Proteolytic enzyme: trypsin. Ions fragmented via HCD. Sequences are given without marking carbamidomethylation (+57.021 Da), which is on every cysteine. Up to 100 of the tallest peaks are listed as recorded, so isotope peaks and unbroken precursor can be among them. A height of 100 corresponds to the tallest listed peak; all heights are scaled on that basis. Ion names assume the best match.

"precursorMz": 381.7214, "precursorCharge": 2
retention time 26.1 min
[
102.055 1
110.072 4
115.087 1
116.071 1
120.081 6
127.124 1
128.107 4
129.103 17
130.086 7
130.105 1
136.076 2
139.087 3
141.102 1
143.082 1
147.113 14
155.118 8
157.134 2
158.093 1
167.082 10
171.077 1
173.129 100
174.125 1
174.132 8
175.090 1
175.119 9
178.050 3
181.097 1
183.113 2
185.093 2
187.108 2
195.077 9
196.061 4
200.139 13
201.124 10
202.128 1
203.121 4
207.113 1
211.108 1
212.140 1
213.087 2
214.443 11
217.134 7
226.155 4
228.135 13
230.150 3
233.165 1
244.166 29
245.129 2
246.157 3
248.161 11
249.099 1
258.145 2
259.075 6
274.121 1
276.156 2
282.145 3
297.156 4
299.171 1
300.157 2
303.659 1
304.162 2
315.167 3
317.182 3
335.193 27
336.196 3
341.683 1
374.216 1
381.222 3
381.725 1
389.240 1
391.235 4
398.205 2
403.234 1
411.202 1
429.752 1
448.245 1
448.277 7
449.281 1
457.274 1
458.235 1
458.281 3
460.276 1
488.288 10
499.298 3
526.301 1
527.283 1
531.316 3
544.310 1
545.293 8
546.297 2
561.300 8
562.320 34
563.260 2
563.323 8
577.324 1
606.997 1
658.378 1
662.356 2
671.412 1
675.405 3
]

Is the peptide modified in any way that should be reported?
No reportable modification.

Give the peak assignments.
147.113 -> y1+ +K | 248.161 -> y2+ +T | 335.193 -> y3+ +S | 448.277 -> y4+ +I | 562.320 -> y5+ +N | 675.405 -> y6+ +L | 201.124 -> b2+ +SL | 315.167 -> b3+ +N | 129.103 -> y1-H2O+ | 130.086 -> y1-NH3+ | 230.150 -> y2-H2O+ | 317.182 -> y3-H2O+ | 544.310 -> y5-H2O+ | 545.293 -> y5-NH3+ | 658.378 -> y6-NH3+ | 183.113 -> b2-H2O+ | 297.156 -> b3-H2O+ | 173.129 -> a2+ | 200.139 -> internal LN-CO | 228.135 -> internal LN | 130.105 -> y1-H2O+ M+1 | 174.132 -> a2+ M+1 | 202.128 -> b2+ M+1 | 336.196 -> y3+ M+1 | 449.281 -> y4+ M+1 | 546.297 -> y5-NH3+ M+1 | 563.323 -> y5+ M+1

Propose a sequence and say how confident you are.
SLNISTK 99%
Probable second peptide in the scan: VMAAIEK, charge 2, m/z 381.22; its peaks: 276.156 -> y2+ | 389.240 -> y3+ | 460.276 -> y4+ | 531.316 -> y5+ | 662.356 -> y6+